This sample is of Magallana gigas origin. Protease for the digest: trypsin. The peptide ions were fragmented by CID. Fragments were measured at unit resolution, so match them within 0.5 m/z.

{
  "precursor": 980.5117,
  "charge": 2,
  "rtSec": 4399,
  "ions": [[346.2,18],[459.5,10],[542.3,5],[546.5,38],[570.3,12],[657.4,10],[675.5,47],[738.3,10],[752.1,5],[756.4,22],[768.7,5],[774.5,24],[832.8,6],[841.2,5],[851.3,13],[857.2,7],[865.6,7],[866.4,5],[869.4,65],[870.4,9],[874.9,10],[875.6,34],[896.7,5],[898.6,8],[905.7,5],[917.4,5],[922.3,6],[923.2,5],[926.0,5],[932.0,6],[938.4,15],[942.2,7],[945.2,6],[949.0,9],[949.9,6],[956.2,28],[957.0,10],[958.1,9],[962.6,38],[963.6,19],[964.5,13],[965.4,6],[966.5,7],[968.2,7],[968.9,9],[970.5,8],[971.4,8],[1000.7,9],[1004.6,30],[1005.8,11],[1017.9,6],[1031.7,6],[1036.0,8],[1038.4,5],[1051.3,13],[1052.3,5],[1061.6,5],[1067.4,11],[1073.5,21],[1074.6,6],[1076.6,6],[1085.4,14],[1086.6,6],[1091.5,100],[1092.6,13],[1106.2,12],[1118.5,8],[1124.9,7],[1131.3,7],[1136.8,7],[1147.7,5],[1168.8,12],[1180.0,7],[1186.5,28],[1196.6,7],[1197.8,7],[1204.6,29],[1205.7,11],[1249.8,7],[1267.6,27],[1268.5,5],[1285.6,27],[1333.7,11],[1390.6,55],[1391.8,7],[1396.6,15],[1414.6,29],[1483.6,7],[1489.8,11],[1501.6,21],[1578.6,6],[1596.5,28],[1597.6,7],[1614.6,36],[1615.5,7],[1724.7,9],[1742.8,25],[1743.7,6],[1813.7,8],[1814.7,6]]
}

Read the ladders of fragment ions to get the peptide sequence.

Since the precursor at m/z 980.5117 has charge 2+, its neutral mass is 1959.009 Da.

y series | from C-terminus | start H2O + H+ (19.018):
y(n) 346.2: +327.2 = an unassigned stretch
y(n) 675.5: +329.3 = an unassigned stretch
y(n) 774.5: +99.0 = V
y(n) 875.6: +101.1 = T
y(n) 1004.6: +129.0 = E
y(n) 1091.5: +86.9 = S
y(n) 1204.6: +113.1 = L/I
y(n) 1333.7: +129.1 = E
y(n) 1390.6: +56.9 = G
y(n) 1489.8: +99.2 = V
Remaining mass between the last y ion and MH+: 470.2 = an unassigned stretch

b series | from N-terminus | start H+ (1.007):
b(n) 570.3: +569.3 = an unassigned stretch
b(n) 756.4: +186.1 = maybe W, or A + D, or E + G, or S + V; order not shown
b(n) 869.4: +113.0 = L/I
b(n) 1085.4: +216.0 = maybe C + L/I, or D + T, or E + S; order not shown
b(n) 1186.5: +101.1 = T
b(n) 1285.6: +99.1 = V
b(n) 1414.6: +129.0 = E
b(n) 1501.6: +87.0 = S
b(n) 1614.6: +113.0 = L/I
b(n) 1742.8: +128.2 = K/Q
b(n) 1813.7: +70.9 = A
Gap between the last b ion and the whole peptide (MH+, less water): 128.3 = K/Q

Reading, N- to C-terminus: {470.2}VGELSETVESL(K/Q)A(K/Q) (unresolved stretches are given as masses). L stands for leucine or isoleucine, which have the same mass.

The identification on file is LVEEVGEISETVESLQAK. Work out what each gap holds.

470.2: LVEE, 470.238 by calculation
Peptide mass: 1959.005 Da (calculated).

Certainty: 0.99
Fragment assignments: {"346.2": "y3+", "542.3": "a5+", "546.5": "y10++", "570.3": "b5+", "675.5": "y6+", "738.3": "b7-H2O+", "756.4": "b7+", "774.5": "y7+", "851.3": "b8-H2O+", "869.4": "b8+", "870.4": "b8+ M+1", "874.9": "y16++", "875.6": "y8+", "938.4": "b9-H2O+", "971.4": "prec-H2O++", "1004.6": "y9+", "1005.8": "y9+ M+1", "1067.4": "b10-H2O+", "1073.5": "y10-H2O+", "1074.6": "y10-H2O+ M+1", "1085.4": "b10+", "1086.6": "b10+ M+1", "1091.5": "y10+", "1092.6": "y10+ M+1", "1186.5": "b11+", "1204.6": "y11+", "1205.7": "y11+ M+1", "1267.6": "b12-H2O+", "1268.5": "b12-H2O+ M+1", "1285.6": "b12+", "1333.7": "y12+", "1390.6": "y13+", "1391.8": "y13+ M+1", "1396.6": "b13-H2O+", "1414.6": "b13+", "1483.6": "b14-H2O+", "1489.8": "y14+", "1501.6": "b14+", "1614.6": "b15+", "1615.5": "b15+ M+1", "1724.7": "b16-H2O+", "1742.8": "b16+", "1743.7": "b16+ M+1", "1813.7": "b17+", "1814.7": "b17+ M+1"}